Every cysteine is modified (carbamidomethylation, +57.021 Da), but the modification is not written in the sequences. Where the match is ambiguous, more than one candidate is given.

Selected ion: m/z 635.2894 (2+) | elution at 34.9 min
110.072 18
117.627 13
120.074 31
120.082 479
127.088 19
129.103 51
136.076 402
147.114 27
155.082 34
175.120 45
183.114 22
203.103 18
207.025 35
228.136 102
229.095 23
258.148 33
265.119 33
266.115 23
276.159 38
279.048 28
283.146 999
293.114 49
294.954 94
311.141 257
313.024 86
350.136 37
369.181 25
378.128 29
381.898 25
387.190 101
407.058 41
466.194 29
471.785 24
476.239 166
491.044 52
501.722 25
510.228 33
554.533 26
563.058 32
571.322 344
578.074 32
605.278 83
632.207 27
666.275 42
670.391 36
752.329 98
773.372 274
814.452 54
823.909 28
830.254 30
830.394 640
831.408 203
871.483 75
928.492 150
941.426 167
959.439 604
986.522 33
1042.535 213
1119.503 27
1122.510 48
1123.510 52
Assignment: FYEGPAEAEEK (confidence 0.99)
Modifications: none; Elemental formula: C57H80N12O21; Intensity explained: 67%; Source protein: Homeobox protein aristaless-like 3 (ALX3, O95076); Species: Homo sapiens; Order taken from the database: P5-A6, A8-E9
Peak annotations: 147.11 y1, 276.16 y2, 476.24 y4, 605.28 y5, 773.37 y7, 387.19 y7(2+), 830.39 y8, 959.44 y9, 1122.51 y10, 311.14 b2, 129.10 y1-H2O, 258.15 y2-H2O, 941.43 y9-H2O, 283.15 a2, 127.09 internal GP-CO, 155.08 internal GP, 265.12 internal YE-CO, 293.11 internal YE, 350.14 internal YEG, 369.18 internal PAEA, 120.08 immonium F, 136.08 immonium Y, 1123.51 y10 iso1

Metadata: Material from Homo sapiens was analysed. Fragmentation | HCD.